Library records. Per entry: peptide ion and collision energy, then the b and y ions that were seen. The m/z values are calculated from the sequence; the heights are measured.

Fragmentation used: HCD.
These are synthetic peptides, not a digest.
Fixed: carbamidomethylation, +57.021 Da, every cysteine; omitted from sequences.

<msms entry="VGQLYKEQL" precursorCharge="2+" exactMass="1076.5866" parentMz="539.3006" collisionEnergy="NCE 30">
<MZ>132.102 157.097 260.160 285.156 340.684 389.203 398.240 461.256 473.753 517.298 561.303 680.361 793.445 818.441 946.499 978.525</MZ>
<RelativeIntensity>24.00 30.00 8.00 100.00 3.00 7.00 16.00 8.00 10.00 40.99 9.00 85.99 68.99 13.00 15.00 50.00</RelativeIntensity>
<annotation>"y1" "b2" "y2" "b3" "y5^2" "y3" "b4" "y7^2" "b8^2" "y4" "b5" "y5" "y6" "b7" "b8" "y8"</annotation>
</msms>

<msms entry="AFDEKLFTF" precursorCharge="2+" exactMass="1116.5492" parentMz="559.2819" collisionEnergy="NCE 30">
<MZ>166.086 219.113 267.134 334.140 523.763 655.381 704.361 784.424 851.430 899.451 952.477</MZ>
<RelativeIntensity>79.00 50.00 47.00 14.00 7.00 18.99 18.01 27.00 24.00 100.00 14.00</RelativeIntensity>
<annotation>"y1" "b2" "y2" "b3" "y8^2" "y5" "b6" "y6" "b7" "y7" "b8"</annotation>
</msms>

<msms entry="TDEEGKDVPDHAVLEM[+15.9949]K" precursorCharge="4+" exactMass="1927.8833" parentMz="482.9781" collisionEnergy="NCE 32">
<MZ>147.113 217.082 294.148 346.124 408.511 422.223 423.191 479.737 485.582 486.219 528.263 528.596 536.275 571.610 577.797 609.953 635.343 647.781 697.315 706.380 727.869 775.310 792.390 843.439 874.379 958.466 1055.519</MZ>
<RelativeIntensity>32.01 100.00 54.00 11.00 4.00 34.01 13.00 8.00 12.00 2.00 73.00 8.00 47.00 21.00 27.00 60.01 46.00 11.00 3.00 39.99 18.99 18.99 8.00 8.00 8.00 4.00 13.00</RelativeIntensity>
<annotation>"y1" "b2" "y2" "b3" "b11^3" "y7^2" "y3" "y8^2" "y13^3" "b9^2" "y9^2" "y14^3" "y4" "y15^3" "y10^2" "y16^3" "y5" "b12^2" "b13^2" "y6" "y13^2" "b7" "y14^2" "y7" "b8" "y8" "y9"</annotation>
</msms>

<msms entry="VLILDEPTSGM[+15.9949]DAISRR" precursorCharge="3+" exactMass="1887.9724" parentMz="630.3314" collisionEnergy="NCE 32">
<MZ>175.119 213.160 301.690 326.244 555.272 602.373 603.798 668.320 725.833 782.375 838.917 895.459</MZ>
<RelativeIntensity>6.00 77.98 2.00 20.00 3.00 14.00 58.98 54.00 81.98 100.00 100.00 10.00</RelativeIntensity>
<annotation>"y1" "b2" "y5^2" "b3" "y10^2" "y5" "y11^2" "y12^2" "y13^2" "y14^2" "y15^2" "y16^2"</annotation>
</msms>

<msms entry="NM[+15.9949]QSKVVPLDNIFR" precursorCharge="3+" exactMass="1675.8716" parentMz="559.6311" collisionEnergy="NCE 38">
<MZ>175.119 262.086 303.139 322.187 352.673 390.144 435.271 437.743 477.176 549.314 605.271 664.341 704.340 777.425 803.408 874.478 973.547 1072.615</MZ>
<RelativeIntensity>14.00 17.00 3.00 10.00 3.00 8.00 6.00 17.00 12.00 46.00 13.00 54.00 25.00 36.01 7.00 100.00 8.00 3.00</RelativeIntensity>
<annotation>"y1" "b2" "b5^2" "y2" "b6^2" "b3" "y3" "y7^2" "b4" "y4" "b5" "y5" "b6" "y6" "b7" "y7" "y8" "y9"</annotation>
</msms>